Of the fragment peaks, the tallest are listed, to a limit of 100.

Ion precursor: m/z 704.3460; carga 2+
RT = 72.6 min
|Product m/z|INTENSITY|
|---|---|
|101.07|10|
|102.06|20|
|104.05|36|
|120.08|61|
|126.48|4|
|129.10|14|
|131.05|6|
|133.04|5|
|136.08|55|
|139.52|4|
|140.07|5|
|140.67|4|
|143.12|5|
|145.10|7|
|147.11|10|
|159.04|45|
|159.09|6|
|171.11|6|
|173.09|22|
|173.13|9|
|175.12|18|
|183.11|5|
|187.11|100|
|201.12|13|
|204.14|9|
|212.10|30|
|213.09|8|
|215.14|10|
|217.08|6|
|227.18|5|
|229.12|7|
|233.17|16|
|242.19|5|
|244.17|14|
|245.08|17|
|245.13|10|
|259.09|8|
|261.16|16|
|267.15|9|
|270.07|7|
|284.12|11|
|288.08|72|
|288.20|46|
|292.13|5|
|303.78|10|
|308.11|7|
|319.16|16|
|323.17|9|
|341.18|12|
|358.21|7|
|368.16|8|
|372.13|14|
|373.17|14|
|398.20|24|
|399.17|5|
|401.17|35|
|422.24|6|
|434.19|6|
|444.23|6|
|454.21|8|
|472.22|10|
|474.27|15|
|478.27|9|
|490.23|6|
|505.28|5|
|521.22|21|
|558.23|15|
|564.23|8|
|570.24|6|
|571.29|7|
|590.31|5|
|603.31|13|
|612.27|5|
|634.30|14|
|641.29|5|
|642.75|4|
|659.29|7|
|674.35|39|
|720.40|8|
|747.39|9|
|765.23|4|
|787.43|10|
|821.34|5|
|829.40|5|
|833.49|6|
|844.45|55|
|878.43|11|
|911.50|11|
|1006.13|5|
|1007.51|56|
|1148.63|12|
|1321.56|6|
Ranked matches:
1. [Carbamyl]-DEIYGIAEADLR	85%
Precursor mass error: +6.9 ppm
Share of listed intensity explained: 38%
Cleavages seen: 10 of 11
Measured neutral mass: 1406.677 Da
Stretches of unproven order: A9-D10
Peak labels: 102.06 (immonium E) | 131.05 (a1) | 136.08 (immonium Y) | 159.04 (b1) | 175.12 (y1) | 270.07 (b2-H2O) | 288.08 (b2) | 288.20 (y2) | 373.17 (a3) | 401.17 (b3) | 474.27 (y4) | 564.23 (b4) | 603.31 (y5) | 674.35 (y6) | 787.43 (y7) | 844.45 (y8) | 1007.51 (y9)

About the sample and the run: Source species: Actinia fragacea. Sample details: extract: SDT buffer protein extract, trypsin digest. The proteins underwent trypsin digestion. Data were collected with HCD fragmentation on Q Exactive HF.